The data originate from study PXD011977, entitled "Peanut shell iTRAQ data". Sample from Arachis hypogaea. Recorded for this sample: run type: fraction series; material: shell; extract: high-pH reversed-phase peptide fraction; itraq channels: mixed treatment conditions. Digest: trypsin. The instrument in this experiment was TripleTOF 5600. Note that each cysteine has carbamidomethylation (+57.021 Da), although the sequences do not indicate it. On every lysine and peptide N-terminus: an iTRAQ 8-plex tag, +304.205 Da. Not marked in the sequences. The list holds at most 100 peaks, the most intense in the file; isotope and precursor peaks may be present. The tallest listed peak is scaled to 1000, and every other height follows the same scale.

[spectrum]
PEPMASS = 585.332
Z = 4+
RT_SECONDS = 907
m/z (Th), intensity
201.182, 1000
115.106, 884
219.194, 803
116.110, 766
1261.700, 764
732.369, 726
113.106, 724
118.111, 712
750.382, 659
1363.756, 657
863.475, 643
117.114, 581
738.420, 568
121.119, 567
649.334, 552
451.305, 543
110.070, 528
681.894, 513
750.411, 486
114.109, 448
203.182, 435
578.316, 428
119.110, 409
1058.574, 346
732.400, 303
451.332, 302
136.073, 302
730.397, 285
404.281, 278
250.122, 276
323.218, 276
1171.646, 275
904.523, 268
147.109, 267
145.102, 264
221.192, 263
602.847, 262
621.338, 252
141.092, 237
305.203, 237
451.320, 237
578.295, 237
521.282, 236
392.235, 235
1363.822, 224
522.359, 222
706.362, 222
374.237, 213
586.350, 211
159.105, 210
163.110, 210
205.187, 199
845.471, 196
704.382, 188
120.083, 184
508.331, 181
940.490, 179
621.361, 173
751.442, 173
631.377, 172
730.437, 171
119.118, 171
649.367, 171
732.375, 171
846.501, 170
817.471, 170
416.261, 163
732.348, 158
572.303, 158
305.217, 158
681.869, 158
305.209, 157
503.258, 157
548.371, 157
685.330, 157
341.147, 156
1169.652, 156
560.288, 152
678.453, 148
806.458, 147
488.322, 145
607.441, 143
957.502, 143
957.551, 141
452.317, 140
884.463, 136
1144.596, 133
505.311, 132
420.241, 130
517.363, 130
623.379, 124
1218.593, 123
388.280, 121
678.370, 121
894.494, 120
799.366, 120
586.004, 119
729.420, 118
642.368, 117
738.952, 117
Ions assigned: 113.106 [reporter ion]; 114.109 [reporter ion]; 115.106 [reporter ion]; 116.110 [reporter ion]; 117.114 [reporter ion]; 118.111 [reporter ion]; 119.110 [reporter ion]; 119.118 [reporter ion]; 121.119 [reporter ion]; 305.209 [cleaved tag]; 392.235 [b1]; 451.320 [y1]; 521.282 [b2]; 560.288 [b3-H2O]; 578.316 [b3]; 602.847 [y8^2]; 649.334 [b4]; 678.453 [y3]; 681.894 [y10^2]; 729.420 [y11-H2O^2]; 732.375 [b5-H2O]; 738.420 [y11^2]; 750.382 [b5]; 845.471 [b6-H2O]; 863.475 [b6]; 904.523 [y5]; 1169.652 [p^2]; 1261.700 [y9]
Putative peptide: SEGATILTGGSRPENLK - confident
PTMs: only the fixed ones; Theoretical neutral mass: 2337.3113 Da; Matched intensity: 40%; Cleavages seen: 12 of 16; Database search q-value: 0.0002; Residues whose order the peaks leave open: G10-R12, P13-E14, N15-L16